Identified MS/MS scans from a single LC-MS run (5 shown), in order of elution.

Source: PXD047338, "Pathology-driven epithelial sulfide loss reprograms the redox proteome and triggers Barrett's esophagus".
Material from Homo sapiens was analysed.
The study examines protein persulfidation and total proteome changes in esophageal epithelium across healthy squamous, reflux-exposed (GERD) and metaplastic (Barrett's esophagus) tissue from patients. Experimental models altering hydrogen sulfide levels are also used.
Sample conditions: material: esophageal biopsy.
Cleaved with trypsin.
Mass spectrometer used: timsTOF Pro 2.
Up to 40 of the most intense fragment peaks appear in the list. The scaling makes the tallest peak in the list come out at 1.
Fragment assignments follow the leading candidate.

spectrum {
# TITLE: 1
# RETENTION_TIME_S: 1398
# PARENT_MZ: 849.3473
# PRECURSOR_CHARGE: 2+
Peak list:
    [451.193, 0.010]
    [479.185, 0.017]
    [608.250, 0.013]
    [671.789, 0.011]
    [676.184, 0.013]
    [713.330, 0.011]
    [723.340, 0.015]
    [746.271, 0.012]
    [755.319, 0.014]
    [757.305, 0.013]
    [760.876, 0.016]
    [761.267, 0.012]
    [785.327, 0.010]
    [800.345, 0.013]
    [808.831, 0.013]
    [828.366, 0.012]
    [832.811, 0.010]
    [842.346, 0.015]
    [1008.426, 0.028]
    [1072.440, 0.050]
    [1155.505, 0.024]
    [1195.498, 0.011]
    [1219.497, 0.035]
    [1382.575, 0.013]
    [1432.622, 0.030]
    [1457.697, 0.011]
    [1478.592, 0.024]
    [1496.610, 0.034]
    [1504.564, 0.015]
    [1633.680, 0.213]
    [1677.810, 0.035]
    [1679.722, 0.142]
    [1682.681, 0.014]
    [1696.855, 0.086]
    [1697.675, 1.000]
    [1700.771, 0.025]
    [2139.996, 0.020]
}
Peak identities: 723.340 y(6); 1072.440 y(9) +SM[Oxidation]D; 1219.497 y(10) +F; 1382.575 y(11) +Y; 1496.610 y(12) +N; 479.185 b(4); 1155.505 y(10)-CH4SO; 1478.592 y(12)-H2O; 608.250 b(5)-H2O; 451.193 a(4); 1697.675 parent
Sequence: NSNYFSM[Oxidation]DSM[Oxidation]EGKR
Estimated confidence: probable, 90%
Not ruled out: none found
Error: -1.2 ppm
Protein's organism: Homo sapiens

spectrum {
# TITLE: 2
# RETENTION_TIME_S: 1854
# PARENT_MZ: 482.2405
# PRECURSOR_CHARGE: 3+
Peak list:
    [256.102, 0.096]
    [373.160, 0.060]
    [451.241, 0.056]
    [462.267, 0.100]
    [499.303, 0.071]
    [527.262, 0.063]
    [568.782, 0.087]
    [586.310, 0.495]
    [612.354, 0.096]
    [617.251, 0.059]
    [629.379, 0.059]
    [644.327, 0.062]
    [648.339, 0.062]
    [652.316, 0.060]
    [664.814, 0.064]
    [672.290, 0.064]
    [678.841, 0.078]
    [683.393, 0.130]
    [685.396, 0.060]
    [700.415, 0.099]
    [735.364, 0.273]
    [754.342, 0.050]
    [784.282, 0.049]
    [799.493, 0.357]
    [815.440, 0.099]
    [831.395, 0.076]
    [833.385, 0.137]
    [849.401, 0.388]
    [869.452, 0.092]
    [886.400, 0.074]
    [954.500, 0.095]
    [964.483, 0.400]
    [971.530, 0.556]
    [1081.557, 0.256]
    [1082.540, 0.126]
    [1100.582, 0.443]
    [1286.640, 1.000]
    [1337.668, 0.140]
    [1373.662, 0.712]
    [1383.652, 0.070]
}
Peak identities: 629.379 y(5); 700.415 y(6) +A; 799.493 y(7) +V; 971.530 y(9) +GD; 1100.582 y(10) +E; 586.310 y(11)^2 +A; 1286.640 y(12) +D; 1373.662 y(13) +S; 612.354 y(5)-NH3; 683.393 y(6)-NH3; 954.500 y(9)-NH3
Sequence: ASDAEGDVAALNRR
Estimated confidence: secure, 99%
Not ruled out: none found
Error: -4.8 ppm
Protein's organism: Homo sapiens

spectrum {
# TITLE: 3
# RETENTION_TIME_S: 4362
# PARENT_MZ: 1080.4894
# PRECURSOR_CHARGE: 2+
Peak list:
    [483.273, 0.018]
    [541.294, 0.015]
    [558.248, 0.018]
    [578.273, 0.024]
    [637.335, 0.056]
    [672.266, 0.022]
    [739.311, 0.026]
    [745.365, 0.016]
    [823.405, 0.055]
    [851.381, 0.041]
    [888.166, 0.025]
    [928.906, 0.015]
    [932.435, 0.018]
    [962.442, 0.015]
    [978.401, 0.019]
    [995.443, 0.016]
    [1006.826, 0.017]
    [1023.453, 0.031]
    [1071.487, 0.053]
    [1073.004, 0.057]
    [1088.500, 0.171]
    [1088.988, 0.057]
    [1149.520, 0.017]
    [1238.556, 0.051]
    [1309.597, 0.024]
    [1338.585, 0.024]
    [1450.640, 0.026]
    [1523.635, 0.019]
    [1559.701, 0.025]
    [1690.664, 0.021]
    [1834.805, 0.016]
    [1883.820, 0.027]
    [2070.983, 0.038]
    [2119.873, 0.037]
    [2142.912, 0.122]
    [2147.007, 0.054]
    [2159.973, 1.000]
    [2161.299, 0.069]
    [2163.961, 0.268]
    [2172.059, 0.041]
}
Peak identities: 483.273 y(5); 637.335 y(7) +PG; 823.405 y(8) +W; 995.443 y(10) +GD; 1238.556 y(13) +GEG; 1309.597 y(14) +A; 1883.820 y(19); 851.381 b(7); 1523.635 b(14); 962.442 b(9)-NH3; 1071.487 parent-H2O^2; 2159.973 parent
Sequence: YLQGM[Oxidation]LEAGEGGDWPGPGGPR
Estimated confidence: probable, 90%
Not ruled out: none found
Error: -4.6 ppm
Protein's organism: Homo sapiens

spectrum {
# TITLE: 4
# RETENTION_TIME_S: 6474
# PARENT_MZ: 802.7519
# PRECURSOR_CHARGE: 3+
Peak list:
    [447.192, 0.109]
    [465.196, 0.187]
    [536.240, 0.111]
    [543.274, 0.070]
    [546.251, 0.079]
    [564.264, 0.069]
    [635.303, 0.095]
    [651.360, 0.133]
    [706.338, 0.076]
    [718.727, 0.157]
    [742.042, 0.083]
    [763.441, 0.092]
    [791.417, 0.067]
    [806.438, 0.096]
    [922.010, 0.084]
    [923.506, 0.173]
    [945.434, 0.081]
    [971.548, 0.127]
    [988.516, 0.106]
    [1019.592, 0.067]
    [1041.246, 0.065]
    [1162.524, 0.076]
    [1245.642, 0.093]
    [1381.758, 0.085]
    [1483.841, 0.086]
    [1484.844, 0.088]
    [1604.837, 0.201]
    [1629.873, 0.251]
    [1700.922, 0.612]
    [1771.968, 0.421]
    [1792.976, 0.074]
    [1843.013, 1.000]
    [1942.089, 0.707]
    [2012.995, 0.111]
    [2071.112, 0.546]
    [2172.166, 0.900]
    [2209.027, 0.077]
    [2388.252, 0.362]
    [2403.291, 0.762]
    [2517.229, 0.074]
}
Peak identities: 763.441 y(6); 1700.922 y(14); 1771.968 y(15) +A; 1843.013 y(16) +A; 922.010 y(16)^2; 1942.089 y(17) +V; 971.548 y(17)^2; 2071.112 y(18) +E; 2172.166 y(19) +T; 465.196 b(4); 564.264 b(5) +V; 635.303 b(6) +A; 706.338 b(7) +A; 1483.841 y(12)-H2O; 806.438 y(13)-H2O^2; 447.192 b(4)-H2O; 546.251 b(5)-H2O; 1484.844 y(12)-H2O iso1
Sequence: AYTEVAAAQQQLLQQLEFARK
Estimated confidence: probable, 90%
Not ruled out: none found
Error: -15.1 ppm
Protein's organism: Homo sapiens

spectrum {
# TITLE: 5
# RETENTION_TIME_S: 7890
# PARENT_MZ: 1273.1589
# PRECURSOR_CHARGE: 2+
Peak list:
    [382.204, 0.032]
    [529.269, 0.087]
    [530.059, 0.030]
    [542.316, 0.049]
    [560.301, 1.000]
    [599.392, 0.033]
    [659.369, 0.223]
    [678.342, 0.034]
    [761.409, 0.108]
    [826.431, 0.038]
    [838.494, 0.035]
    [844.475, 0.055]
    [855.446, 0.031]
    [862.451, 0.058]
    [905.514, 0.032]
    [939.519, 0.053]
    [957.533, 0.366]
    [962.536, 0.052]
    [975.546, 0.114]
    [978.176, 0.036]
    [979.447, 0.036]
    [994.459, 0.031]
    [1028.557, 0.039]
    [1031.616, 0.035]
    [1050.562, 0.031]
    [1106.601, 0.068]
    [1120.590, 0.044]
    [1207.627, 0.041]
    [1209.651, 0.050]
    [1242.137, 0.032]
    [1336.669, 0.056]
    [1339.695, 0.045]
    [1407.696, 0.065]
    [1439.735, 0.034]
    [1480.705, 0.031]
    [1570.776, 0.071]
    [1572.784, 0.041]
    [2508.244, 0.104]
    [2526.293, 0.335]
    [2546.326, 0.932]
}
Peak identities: 560.301 y(6); 659.369 y(7) +V; 905.514 y(9) +FV; 962.536 y(10) +G; 1106.601 y(12) +GS; 1207.627 y(13) +T; 1336.669 y(14) +E; 1407.696 y(15) +A; 1570.776 y(16) +Y; 761.409 b(8); 862.451 b(9) +T; 975.546 b(10) +I; 1209.651 b(12) +YA; 1439.735 b(14) +ET; 529.269 b(6)-H2O; 957.533 b(10)-H2O; 1120.590 b(11)-H2O
Sequence: GAAFLSITTIYAETGSGFVVPSASAK
Estimated confidence: probable, 90%
Not ruled out: none found
Error: -3.1 ppm
Protein's organism: Homo sapiens